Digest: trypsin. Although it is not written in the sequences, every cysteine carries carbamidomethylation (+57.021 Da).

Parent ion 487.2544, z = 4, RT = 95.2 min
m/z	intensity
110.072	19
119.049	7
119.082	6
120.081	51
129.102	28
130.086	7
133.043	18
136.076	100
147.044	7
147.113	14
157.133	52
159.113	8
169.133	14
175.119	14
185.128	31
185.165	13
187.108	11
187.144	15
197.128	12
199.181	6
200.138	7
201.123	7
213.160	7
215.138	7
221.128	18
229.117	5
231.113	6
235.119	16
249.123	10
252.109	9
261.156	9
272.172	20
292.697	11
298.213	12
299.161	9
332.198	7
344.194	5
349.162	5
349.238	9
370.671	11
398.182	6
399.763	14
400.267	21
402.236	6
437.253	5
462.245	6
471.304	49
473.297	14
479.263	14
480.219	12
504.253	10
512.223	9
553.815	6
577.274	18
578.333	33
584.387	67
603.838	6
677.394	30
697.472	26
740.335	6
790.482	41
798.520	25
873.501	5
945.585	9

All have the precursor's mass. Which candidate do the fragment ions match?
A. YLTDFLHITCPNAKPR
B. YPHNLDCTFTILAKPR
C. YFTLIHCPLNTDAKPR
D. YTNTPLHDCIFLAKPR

Answer: B
How many b and y ions match? 4 for A, 17 for B, 5 for C and 6 for D.

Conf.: secure, 99%
Assignments: 136.076: immonium Y, 584.387: y5, 120.081: immonium F, 471.304: y4, 697.472: y6, 798.520: y7, 400.267: y3, 272.172: y2, 110.072: immonium H, 133.043: immonium C(cam), 577.274: internal PHNLD, 221.128: internal TF-CO, 235.119: internal PH, 187.144: internal TI-CO, 473.297: y8++, 399.763: y7++, 175.119: y1, 197.128: internal TI-H2O, 480.219: internal HNLD, 292.697: y5++, 370.671: b6++, 249.123: internal TF, 945.585: y8, 512.223: b4, 252.109: internal HN, 349.238: y6++, 201.123: internal LD-CO, 200.138: internal AK, 215.138: internal TI, 740.335: b6, 231.113: internal TF-H2O, 398.182: b3, 603.838: y10++, 462.245: internal PHNL, 349.162: internal PHN, 229.117: internal LD
Probably co-isolated: AILVVFANK (2+), giving 147.113: y1, 185.128: b2, 261.156: y2, 298.213: b3, 479.263: y4, 578.333: y5, 677.394: y6, 790.482: y7